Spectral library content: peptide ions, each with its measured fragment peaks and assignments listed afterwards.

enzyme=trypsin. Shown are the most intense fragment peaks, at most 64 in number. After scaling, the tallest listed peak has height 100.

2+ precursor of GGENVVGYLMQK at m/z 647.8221
(244.087,7.6%) = b3
(260.102,3.1%) = internal MQ
(280.125,2.9%)
(288.159,2.1%)
(290.105,2.6%)
(297.154,2.4%)
(298.132,2.5%)
(301.110,3.0%) = internal GEN
(308.112,3.4%)
(313.104,4.1%)
(313.113,4.3%)
(330.142,2.1%)
(334.171,7.5%) = internal GYL
(341.107,2.6%) = b4-NH3
(342.107,2.8%)
(355.160,2.4%)
(358.132,12.3%) = b4
(367.154,3.2%)
(372.191,2.7%)
(389.180,2.4%) = y3-NH3
(394.165,2.8%)
(400.175,4.0%)
(406.206,17.6%) = y3
(412.177,24.4%)
(412.192,3.5%)
(421.181,2.9%)
(422.160,3.9%)
(429.201,17.2%)
(440.170,22.1%) = b5-NH3
(440.195,2.1%)
(457.198,44.5%) = b5
(494.237,3.5%)
(509.254,2.2%)
(510.262,3.0%)
(511.247,15.5%)
(519.289,14.7%) = y4
(528.273,5.2%) = a6
(534.682,2.7%)
(539.244,8.0%) = b6-NH3
(539.259,3.3%)
(556.267,13.8%) = b6
(564.287,4.1%)
(639.311,3.7%) = precursor-NH3 2+
(664.334,3.0%)
(674.321,2.3%)
(682.352,13.9%) = y5
(722.355,3.7%) = y6-NH3
(739.376,100.0%) = y6
(742.445,2.3%)
(766.339,2.3%)
(776.349,2.1%) = b8
(838.446,90.7%) = y7
(838.478,2.5%)
(848.429,2.5%)
(849.437,2.9%)
(872.412,3.1%) = b9-NH3
(889.434,2.8%) = b9
(935.424,2.8%)
(937.479,5.6%)
(937.513,10.5%) = y8
(939.516,4.7%)
(1051.564,8.1%) = y9
(1052.553,3.7%)
(1293.664,12.7%)
Estimated probability: 0.99

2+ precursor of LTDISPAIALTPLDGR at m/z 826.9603
(242.145,24.9%)
(242.197,6.9%)
(286.169,19.3%)
(297.200,7.4%)
(312.150,23.0%)
(312.159,22.4%) = b3-H2O
(316.144,9.8%)
(328.161,7.0%)
(330.162,38.1%) = b3
(367.230,8.7%)
(369.203,8.7%)
(385.235,11.4%)
(386.244,13.5%)
(399.185,14.7%)
(415.250,41.0%) = a4
(417.193,41.2%) = internal TDIS
(442.222,9.7%)
(443.243,14.5%) = b4
(469.745,7.8%)
(482.301,6.6%)
(502.280,7.9%)
(511.274,7.2%)
(512.266,29.8%) = b5-H2O
(514.799,7.4%)
(523.250,6.5%)
(530.277,80.7%) = b5
(540.276,15.0%) = y5-NH3
(557.299,22.3%) = y5
(558.303,28.5%)
(562.316,28.6%) = y11 2+
(563.338,6.6%)
(567.350,6.5%) = internal PAIALT
(584.297,7.7%)
(609.320,6.8%) = b6-H2O
(614.320,9.2%)
(627.335,13.5%) = b6
(658.353,23.8%) = y6
(684.361,11.4%)
(684.851,6.9%)
(690.398,14.7%)
(693.879,6.8%)
(698.372,33.4%) = b7
(719.901,13.0%) = y14 2+
(765.725,6.9%)
(771.431,37.7%) = y7
(781.066,6.8%)
(783.453,7.4%) = a8
(784.440,6.8%)
(811.442,8.4%) = b8
(812.444,13.2%)
(828.781,8.1%)
(842.469,100.0%) = y8
(844.235,6.8%)
(850.943,13.7%)
(852.500,6.8%)
(856.489,8.3%)
(882.489,13.7%) = b9
(955.565,25.6%) = y9
(977.555,7.9%) = b10-H2O
(1026.591,24.3%) = y10
(1054.608,6.9%)
(1123.651,76.2%) = y11
(1210.675,84.4%) = y12
(1652.914,87.1%) = precursor
Estimated probability: 0.99

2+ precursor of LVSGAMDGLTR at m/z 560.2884
(213.153,2.2%)
(262.077,1.6%)
(264.121,3.7%)
(287.167,1.6%)
(300.192,1.7%) = b3
(301.179,2.8%)
(315.158,1.6%)
(329.190,1.7%)
(330.174,1.6%)
(342.180,1.7%)
(389.141,1.5%)
(393.704,2.3%)
(393.717,2.1%)
(399.164,2.0%)
(405.245,1.9%)
(414.139,2.3%)
(446.266,11.0%) = y4
(454.216,2.5%) = y9 2+
(459.199,2.1%)
(461.679,2.2%)
(462.162,1.7%)
(463.158,2.7%)
(495.247,1.7%) = y10-NH3 2+
(496.225,2.1%)
(503.749,9.6%) = y10 2+
(509.247,2.3%)
(529.217,1.8%)
(536.282,1.6%)
(537.725,2.3%)
(538.225,3.0%)
(545.224,3.1%)
(545.276,2.0%)
(546.254,2.5%)
(550.738,1.6%)
(551.261,4.9%)
(551.282,4.3%) = precursor-H2O 2+
(551.739,3.2%)
(552.279,4.4%)
(562.227,3.2%)
(580.350,1.6%)
(603.295,4.2%)
(608.338,2.0%)
(632.261,1.9%)
(635.318,3.7%)
(647.320,1.6%)
(691.380,2.0%)
(692.331,26.9%) = y6
(692.358,3.2%)
(702.352,4.6%)
(746.907,2.0%)
(749.356,2.2%)
(758.440,1.8%)
(763.373,10.3%) = y7
(818.432,1.9%)
(820.388,21.4%) = y8
(849.429,7.0%)
(861.460,1.6%)
(907.386,4.8%)
(907.426,100.0%) = y9
(917.454,6.7%)
(935.471,2.5%)
(1006.504,2.6%) = y10
(1008.539,1.9%)
(1022.471,1.6%)
Estimated probability: 0.99

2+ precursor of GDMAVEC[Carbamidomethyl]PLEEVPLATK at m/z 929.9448
(262.149,3.6%)
(276.094,7.5%)
(288.119,3.3%)
(290.073,5.0%)
(299.130,4.5%)
(304.090,3.6%) = b3
(345.174,7.6%)
(347.131,6.7%)
(355.152,3.9%)
(373.176,4.2%)
(425.202,4.8%)
(426.192,8.1%)
(436.127,3.5%)
(446.201,12.5%)
(458.164,3.9%)
(459.149,6.7%)
(464.103,4.7%)
(470.192,3.4%)
(474.193,18.6%) = b5
(497.264,4.6%)
(511.322,5.6%) = y5-H2O
(524.273,3.7%)
(529.326,32.9%) = y5
(540.238,7.3%)
(554.744,3.6%)
(558.249,3.8%)
(568.289,4.5%)
(585.234,10.7%) = b6-H2O
(596.282,3.9%)
(603.244,13.4%) = b6
(604.240,10.7%)
(620.269,4.5%)
(628.825,14.2%) = y11 2+
(672.287,3.3%)
(721.307,5.3%)
(731.328,5.0%)
(736.293,6.1%)
(742.818,4.3%)
(742.888,5.2%) = y13 2+
(743.887,8.0%)
(745.264,8.4%) = b7-H2O
(757.446,7.1%) = y7
(763.271,23.8%) = b7
(778.907,7.9%)
(791.382,3.4%)
(824.902,3.9%)
(860.925,4.9%)
(873.355,4.8%)
(886.493,9.6%) = y8
(895.886,4.1%)
(896.432,3.8%)
(899.895,3.9%)
(905.438,5.1%)
(905.863,3.3%)
(908.431,5.8%)
(922.381,15.1%)
(931.765,3.5%)
(931.942,7.9%)
(1096.626,21.4%) = y10
(1099.626,4.1%)
(1159.587,5.1%)
(1256.672,13.4%) = y11
(1858.754,30.4%)
(1858.886,100.0%) = precursor
Estimated probability: 0.99